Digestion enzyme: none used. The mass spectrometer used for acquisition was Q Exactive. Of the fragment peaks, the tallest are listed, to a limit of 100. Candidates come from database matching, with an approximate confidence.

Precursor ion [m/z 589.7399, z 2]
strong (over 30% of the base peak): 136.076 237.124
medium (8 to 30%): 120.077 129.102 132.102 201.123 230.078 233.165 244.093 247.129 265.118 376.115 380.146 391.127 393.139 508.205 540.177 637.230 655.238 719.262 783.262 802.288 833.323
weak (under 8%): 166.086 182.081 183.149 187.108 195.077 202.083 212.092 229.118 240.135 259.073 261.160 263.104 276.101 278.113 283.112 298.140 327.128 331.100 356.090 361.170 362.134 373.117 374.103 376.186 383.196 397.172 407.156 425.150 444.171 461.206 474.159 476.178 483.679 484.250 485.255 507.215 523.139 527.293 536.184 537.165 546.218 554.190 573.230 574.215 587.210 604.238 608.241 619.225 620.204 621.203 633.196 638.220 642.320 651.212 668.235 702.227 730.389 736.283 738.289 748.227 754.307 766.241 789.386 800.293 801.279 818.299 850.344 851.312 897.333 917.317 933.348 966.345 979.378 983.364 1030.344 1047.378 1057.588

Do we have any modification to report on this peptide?
Yes, this peptide carries oxidation on M5.

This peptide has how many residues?
Residues: 9.

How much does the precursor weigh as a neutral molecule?
Using (m/z − 1.00728) × 2, the mass is 1177.465 Da.

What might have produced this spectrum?
TYDQM(ox)YNDL (prob. 0.99)

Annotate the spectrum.
m/z 132.102: y1+
m/z 136.076: immonium Y
m/z 202.083: internal ND-CO
m/z 229.118: y2-H2O+
m/z 230.078: internal ND
m/z 237.124: a2+
m/z 244.093: internal DQ
m/z 247.129: y2+
m/z 265.118: b2+
m/z 276.101: internal QM(ox)
m/z 278.113: internal YN
m/z 361.170: y3+
m/z 362.134: b3-H2O+
m/z 380.146: b3+
m/z 391.127: internal DQM(ox)
m/z 393.139: internal YND
m/z 407.156: internal YDQ
m/z 425.150: internal M(ox)YN
m/z 507.215: y4-NH3+
m/z 508.205: b4+
m/z 540.177: internal M(ox)YND
m/z 554.190: internal YDQM(ox)
m/z 637.230: b5-H2O+
m/z 638.220: b5-NH3+
m/z 655.238: b5+
m/z 754.307: b6-CH4SO+
m/z 800.293: b6-H2O+
m/z 801.279: b6-NH3+
m/z 818.299: b6+
m/z 897.333: y7-NH3+
m/z 1030.344: b8-NH3+
m/z 1047.378: b8+